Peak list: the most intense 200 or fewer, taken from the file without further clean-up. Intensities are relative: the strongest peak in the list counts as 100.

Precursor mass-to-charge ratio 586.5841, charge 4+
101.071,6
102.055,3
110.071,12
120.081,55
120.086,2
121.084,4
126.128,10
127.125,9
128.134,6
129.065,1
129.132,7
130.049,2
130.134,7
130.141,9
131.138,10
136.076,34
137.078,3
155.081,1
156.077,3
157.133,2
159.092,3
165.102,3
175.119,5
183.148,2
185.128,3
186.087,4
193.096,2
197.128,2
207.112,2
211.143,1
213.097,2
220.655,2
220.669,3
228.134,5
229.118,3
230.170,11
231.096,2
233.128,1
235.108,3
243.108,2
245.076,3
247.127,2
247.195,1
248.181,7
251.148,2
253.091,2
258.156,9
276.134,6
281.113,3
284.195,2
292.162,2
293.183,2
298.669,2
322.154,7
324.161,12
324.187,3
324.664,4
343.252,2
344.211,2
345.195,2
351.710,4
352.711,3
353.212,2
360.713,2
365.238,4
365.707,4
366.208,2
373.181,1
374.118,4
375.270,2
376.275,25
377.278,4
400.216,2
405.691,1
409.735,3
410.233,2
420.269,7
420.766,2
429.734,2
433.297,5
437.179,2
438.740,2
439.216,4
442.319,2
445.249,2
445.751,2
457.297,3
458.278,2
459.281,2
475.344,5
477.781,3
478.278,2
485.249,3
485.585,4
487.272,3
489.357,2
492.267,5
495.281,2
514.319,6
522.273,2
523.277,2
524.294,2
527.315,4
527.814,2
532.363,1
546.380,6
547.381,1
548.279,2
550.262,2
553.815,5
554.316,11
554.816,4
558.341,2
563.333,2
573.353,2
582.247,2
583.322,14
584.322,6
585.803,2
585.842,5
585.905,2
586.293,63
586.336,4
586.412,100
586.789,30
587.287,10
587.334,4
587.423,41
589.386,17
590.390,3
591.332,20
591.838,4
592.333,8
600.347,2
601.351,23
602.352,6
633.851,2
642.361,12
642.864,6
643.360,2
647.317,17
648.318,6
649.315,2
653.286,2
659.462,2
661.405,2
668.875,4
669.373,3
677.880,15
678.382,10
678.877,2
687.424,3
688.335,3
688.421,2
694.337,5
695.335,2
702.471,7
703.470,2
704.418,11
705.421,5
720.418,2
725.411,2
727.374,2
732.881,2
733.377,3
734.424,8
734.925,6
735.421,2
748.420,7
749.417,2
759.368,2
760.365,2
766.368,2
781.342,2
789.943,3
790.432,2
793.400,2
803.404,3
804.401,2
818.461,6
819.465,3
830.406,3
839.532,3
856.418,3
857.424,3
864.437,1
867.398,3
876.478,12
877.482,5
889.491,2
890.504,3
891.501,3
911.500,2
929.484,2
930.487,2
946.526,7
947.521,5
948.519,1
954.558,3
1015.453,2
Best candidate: [+229.1629]-NLGSFQLATEVDHINVK[+229.1629] (very high)
Modifications: a TMT 6/10/11-plex tag on the N-terminus and a TMT 6/10/11-plex tag on K17 | Formula: C99[13C]8H173N25[15N]2O31 | Calculated monoisotopic mass: 2342.3000 Da | Bond coverage: 15 of 16 | Neutral mass: 2342.307 Da
Interpreted peaks: y1 at 376.28; y2 at 475.34; y3 at 589.39; y4 at 702.47; y5 at 839.53; y5++ at 420.27; y6 at 954.56; y6++ at 477.78; y7++ at 527.32; y9++ at 642.36; y10++ at 677.88; y11++ at 734.42; b1 at 344.21; b2 at 457.30; b3 at 514.32; b4 at 601.35; b5 at 748.42; b6 at 876.48; y8-NH3++ at 583.32; y9-NH3++ at 633.85; y10-H2O++ at 668.88; y11-H2O++ at 725.41; y12-NH3++ at 789.94; a4 at 573.35; int LA-CO at 157.13; int LA at 185.13; int SF-CO at 207.11; int IN at 228.13; int EV at 229.12; int TE at 231.10; int SF at 235.11; int HI at 251.15; int DH at 253.09; int FQ at 276.13; imm. Q at 101.07; imm. E at 102.06; imm. H at 110.07; imm. F at 120.08; cleaved tag at 230.17; tag reporter at 126.13; tag reporter at 127.13; tag reporter at 128.13; tag reporter at 129.13; tag reporter at 130.13; tag reporter at 130.14; tag reporter at 131.14; imm. F isotope at 121.08; y1 isotope at 377.28; y5++ isotope at 420.77; y6++ isotope at 478.28; y7++ isotope at 527.81; y3 isotope at 590.39; b4 isotope at 602.35; y9++ isotope at 642.86; y9++ 2nd isotope at 643.36; y10-H2O++ isotope at 669.37; y10++ isotope at 678.38; y10++ 2nd isotope at 678.88; y4 isotope at 703.47; y11++ isotope at 734.93; y11++ 2nd isotope at 735.42; b5 isotope at 749.42; b6 isotope at 877.48
Probable co-eluting peptide: [+229.1629]-DFVINAGYPLDM[+15.9949]R [z=3] - y1 at 175.12; y2 at 322.15; y3 at 437.18; b2 at 492.27; y4 at 550.26; b3 at 591.33; y5 at 647.32; b4 at 704.42; b5 at 818.46; y7 at 867.40; b7 at 946.53

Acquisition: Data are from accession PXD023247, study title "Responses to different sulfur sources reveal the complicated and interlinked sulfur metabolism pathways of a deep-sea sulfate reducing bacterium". The analysed material came from Oceanidesulfovibrio marinus. Recorded for this sample: run type: fraction series; strain: CS1; material: cells. The proteins had been digested by trypsin. Instrument and fragmentation method: Q Exactive Plus, HCD.